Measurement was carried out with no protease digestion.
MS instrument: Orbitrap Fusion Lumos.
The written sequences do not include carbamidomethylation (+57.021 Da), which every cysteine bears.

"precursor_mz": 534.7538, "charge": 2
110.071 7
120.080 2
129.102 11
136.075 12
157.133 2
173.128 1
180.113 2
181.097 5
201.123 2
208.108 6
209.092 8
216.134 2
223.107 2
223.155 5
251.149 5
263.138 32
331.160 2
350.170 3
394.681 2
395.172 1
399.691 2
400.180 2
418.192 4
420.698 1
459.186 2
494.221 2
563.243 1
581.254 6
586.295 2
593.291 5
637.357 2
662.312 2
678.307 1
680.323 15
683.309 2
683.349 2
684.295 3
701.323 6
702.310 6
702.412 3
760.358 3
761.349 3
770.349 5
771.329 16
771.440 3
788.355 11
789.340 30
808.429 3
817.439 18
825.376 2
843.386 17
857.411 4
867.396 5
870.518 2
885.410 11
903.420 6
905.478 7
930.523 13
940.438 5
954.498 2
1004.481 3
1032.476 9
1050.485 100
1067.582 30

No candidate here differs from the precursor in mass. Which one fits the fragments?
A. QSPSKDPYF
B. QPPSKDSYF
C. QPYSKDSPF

C; QPYSKDSPF. Match counts for b and y ions: 3 for A, 3 for B and 7 for C.

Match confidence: 0.99
Assignments: 120.080 is imm F; 136.075 is imm Y; 208.108 is b2-18; 209.092 is b2-17; 263.138 is y2; 331.160 is internal SKD; 350.170 is y3; 394.681 is b7-18^2; 395.172 is b7-17^2; 418.192 is internal SKDS; 459.186 is b4-17; 494.221 is internal YSKD; 586.295 is b5-18; 593.291 is y5; 662.312 is y6-18; 678.307 is internal PYSKDS; 680.323 is y6; 701.323 is b6-18; 702.310 is b6-17; 788.355 is b7-18; 789.340 is b7-17; 825.376 is y7-18; 843.386 is y7; 885.410 is b8-18; 903.420 is b8; 940.438 is y8